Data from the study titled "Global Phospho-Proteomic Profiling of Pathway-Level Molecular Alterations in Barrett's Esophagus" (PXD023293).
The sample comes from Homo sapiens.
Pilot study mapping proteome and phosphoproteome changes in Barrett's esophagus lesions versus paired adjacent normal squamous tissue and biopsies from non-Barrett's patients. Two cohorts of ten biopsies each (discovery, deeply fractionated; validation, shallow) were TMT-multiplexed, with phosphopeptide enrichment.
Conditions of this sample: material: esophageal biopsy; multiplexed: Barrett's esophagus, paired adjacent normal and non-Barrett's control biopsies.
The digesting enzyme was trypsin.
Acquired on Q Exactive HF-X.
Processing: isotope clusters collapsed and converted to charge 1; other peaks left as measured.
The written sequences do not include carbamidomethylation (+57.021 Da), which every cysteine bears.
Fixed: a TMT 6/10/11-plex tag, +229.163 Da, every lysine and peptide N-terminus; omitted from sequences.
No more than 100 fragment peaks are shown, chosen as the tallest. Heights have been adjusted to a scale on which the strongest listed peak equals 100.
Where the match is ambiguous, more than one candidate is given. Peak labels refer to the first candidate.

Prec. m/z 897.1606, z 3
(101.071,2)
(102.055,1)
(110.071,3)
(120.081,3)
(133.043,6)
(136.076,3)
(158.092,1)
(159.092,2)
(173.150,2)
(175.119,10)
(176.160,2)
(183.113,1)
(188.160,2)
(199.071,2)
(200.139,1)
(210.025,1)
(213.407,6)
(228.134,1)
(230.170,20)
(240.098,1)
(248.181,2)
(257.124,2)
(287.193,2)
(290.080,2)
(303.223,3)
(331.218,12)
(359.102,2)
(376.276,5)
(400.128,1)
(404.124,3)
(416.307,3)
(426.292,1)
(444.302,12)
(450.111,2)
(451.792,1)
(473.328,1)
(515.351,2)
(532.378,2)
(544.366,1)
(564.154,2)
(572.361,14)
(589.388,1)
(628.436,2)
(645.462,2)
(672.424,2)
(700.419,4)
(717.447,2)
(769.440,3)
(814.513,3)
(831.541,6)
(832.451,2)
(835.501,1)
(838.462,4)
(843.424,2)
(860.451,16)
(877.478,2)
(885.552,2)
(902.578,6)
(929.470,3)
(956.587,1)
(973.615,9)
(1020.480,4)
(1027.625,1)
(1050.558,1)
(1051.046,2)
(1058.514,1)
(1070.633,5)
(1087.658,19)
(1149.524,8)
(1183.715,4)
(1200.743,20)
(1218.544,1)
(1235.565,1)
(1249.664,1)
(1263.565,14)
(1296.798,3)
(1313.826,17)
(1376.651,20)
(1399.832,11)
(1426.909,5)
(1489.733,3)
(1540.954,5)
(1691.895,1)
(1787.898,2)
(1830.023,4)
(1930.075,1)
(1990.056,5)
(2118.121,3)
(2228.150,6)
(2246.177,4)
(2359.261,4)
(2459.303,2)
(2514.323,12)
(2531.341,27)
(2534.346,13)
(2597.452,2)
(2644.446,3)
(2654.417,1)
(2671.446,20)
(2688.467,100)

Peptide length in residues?
Residues: 18.

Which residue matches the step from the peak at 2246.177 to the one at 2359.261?
The step is 113.084; leucine or isoleucine (L/I) has residue mass 113.084 and matches it.

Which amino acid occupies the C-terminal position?
Arginine [R].

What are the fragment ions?
101.071 Q immonium, 102.055 E immonium, 133.043 C(cam) immonium, 158.092 y1-NH3, 159.092 W immonium, 175.119 y1, 200.139 internal NI-CO, 228.134 internal NI, 230.170 whole tag, 257.124 internal QQ, 290.080 internal CE, 303.223 a1, 331.218 b1, 404.124 internal CEN, 416.307 a2, 426.292 b2-H2O, 444.302 b2, 450.111 internal CCE, 451.792 y5^2+, 515.351 y2-NH3, 532.378 y2, 544.366 a3, 564.154 internal CCEN, 572.361 b3, 628.436 y3-NH3, 645.462 y3, 672.424 a4, 700.419 b4, 814.513 y4-NH3, 831.541 y4, 832.451 a5, 835.501 y12^2+, 843.424 b5-NH3, 860.451 b5, 885.552 y5-NH3, 902.578 y5, 956.587 y6-NH3, 973.615 y6, 1020.480 b6, 1050.558 y15-H2O^2+, 1051.046 y15-NH3^2+, 1070.633 y7-NH3, 1087.658 y7, 1149.524 b7, 1183.715 y8-NH3, 1200.743 y8, 1235.565 a8, 1249.664 b17-NH3^2+, 1263.565 b8, 1296.798 y9-NH3, 1313.826 y9, 1376.651 b9, 1426.909 y10, 1489.733 b10, 1540.954 y11, 1787.898 b13, 1830.023 y13, 1990.056 y14, 2118.121 y15, 2228.150 y16-H2O, 2246.177 y16, 2359.261 y17

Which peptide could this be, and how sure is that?
1. TIQQCCENILLNAAWLKR - 99%

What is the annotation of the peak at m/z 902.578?
m/z: 902.578 | Ion: y5 | Description: the last 5 residues (AWLKR), charge 1+

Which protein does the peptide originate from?
Puromycin-sensitive aminopeptidase (NPEPPS, P55786), residues 883 to 900.